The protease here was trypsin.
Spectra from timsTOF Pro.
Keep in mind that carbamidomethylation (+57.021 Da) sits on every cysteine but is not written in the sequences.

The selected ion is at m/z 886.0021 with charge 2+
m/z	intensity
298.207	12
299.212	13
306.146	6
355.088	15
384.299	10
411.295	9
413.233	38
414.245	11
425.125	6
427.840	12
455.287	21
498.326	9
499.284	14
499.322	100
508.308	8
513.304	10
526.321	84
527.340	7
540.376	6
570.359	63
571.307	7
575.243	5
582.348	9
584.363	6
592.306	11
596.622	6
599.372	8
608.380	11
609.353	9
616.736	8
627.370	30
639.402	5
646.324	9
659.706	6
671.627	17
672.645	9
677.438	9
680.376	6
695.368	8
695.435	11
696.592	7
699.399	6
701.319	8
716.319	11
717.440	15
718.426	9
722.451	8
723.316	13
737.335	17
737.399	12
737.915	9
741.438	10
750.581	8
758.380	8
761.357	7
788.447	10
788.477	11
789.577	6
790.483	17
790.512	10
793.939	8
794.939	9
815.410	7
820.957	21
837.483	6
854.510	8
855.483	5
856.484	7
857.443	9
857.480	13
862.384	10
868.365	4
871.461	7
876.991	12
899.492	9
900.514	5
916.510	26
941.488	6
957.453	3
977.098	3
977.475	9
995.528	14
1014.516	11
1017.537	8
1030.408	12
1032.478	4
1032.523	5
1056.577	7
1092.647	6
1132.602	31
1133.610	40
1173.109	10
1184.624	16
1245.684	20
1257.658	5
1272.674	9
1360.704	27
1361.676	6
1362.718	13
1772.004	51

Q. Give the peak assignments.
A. 499.322 is y5; 570.359 is y6; 717.440 is y7; 788.477 is y8; 916.510 is y9; 1132.602 is y11; 1245.684 is y12; 1360.704 is y13; 737.399 is y14²⁺; 793.939 is y15²⁺; 298.207 is b3; 411.295 is b4; 526.321 is b5; 639.402 is b6; 855.483 is b8; 1272.674 is b12; 899.492 is y9-NH3; 1014.516 is y10-NH3; 820.957 is y16-NH3²⁺; 508.308 is b5-H2O; 722.451 is b7-H2O; 837.483 is b8-H2O; 1184.624 is b11-NH3; 498.326 is a5; 876.991 is precursor-H2O²⁺; 455.287 is internal IIDL; 1133.610 is y11+i

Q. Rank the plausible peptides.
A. LAIIDLTDQAFAPAIAK
Estimated probability: 0.99